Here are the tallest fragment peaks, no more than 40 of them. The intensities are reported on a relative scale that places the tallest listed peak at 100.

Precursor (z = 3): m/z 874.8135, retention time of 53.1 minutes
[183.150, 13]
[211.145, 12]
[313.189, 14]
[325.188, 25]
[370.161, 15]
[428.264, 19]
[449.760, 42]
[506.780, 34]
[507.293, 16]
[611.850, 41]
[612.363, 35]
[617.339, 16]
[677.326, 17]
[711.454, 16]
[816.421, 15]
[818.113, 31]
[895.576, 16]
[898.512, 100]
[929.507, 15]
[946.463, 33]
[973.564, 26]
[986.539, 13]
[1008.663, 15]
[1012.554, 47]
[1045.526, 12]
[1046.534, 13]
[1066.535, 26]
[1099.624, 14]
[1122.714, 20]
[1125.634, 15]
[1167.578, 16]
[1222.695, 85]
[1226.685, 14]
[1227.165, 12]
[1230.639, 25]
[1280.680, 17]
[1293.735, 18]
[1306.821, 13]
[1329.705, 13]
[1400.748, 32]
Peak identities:
m/z 617.339: y(5)
m/z 898.512: y(7)
m/z 449.760: y(7)^2
m/z 1012.554: y(8)
m/z 506.780: y(8)^2
m/z 1125.634: y(9)
m/z 1222.695: y(10)
m/z 611.850: y(10)^2
m/z 1293.735: y(11)
m/z 1226.685: y(21)^2
m/z 818.113: y(21)^3
m/z 986.539: b(9)
m/z 1099.624: b(10)
m/z 1329.705: b(12)
m/z 1400.748: b(13)
m/z 183.150: internal PI-CO
m/z 211.145: internal PI
m/z 325.188: internal PLN
Potential peptides:
1. VAPEEHPILLTEAPLNPK(+56.03)ANREK - 0.40
Neutral mass: 2621.419 Da

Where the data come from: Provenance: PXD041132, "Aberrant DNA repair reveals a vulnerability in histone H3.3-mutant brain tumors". This one is from Homo sapiens. Sample conditions: strain: U2OS; material: cells (histone gel bands from total extract). Protein cleavage by trypsin. Tandem mass spectra were obtained on Q Exactive HF by means of HCD fragmentation.